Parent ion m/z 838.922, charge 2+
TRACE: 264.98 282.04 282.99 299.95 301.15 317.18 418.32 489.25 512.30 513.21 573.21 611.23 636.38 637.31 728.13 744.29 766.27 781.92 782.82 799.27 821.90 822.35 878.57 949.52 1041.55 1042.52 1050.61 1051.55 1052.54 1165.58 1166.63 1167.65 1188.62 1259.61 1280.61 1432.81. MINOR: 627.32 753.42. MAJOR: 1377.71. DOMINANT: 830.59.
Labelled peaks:
m/z 418.32: y4
m/z 512.30: b5
m/z 627.32: b6
m/z 636.38: y6
m/z 637.31: y6 isotope
m/z 753.42: y14++
m/z 781.92: y15++
m/z 878.57: y8
m/z 1041.55: b10
m/z 1042.52: b10 isotope
m/z 1050.61: y10
m/z 1051.55: y10 isotope
m/z 1165.58: y11
m/z 1166.63: y11 isotope
m/z 1188.62: b11
m/z 1259.61: b12
m/z 1377.71: y13
Sequence: NGKPDDTALEFATAAR
Probability correct: 99%
Runners-up: none found
Modifications: none
Formula: C71H113N21O26
Calculated mass: 1675.8166 Da
Share of listed intensity explained: 46%
Bonds covered: 9 of 15
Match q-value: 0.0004
Protein match: Electron transfer flavoprotein alpha/beta-subunit (dsmv_3831, S7U3P5)
Residues: 13-28
Neutral mass: 1675.829 Da
Residues whose order the peaks leave open: P4-D5, T7-A8, L9-E10, T13-R16

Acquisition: The sample was obtained from Desulfococcus multivorans DSM 2059. Sample conditions: strain: 1be1 (DSM 2059); material: cells; extract: whole-cell lysate, tryptic digest (soluble proteins, shotgun). Digestion: trypsin. Which instrument? Bruker Daltonics amaZon series. Fragments were measured at unit resolution, so match them within 0.5 m/z.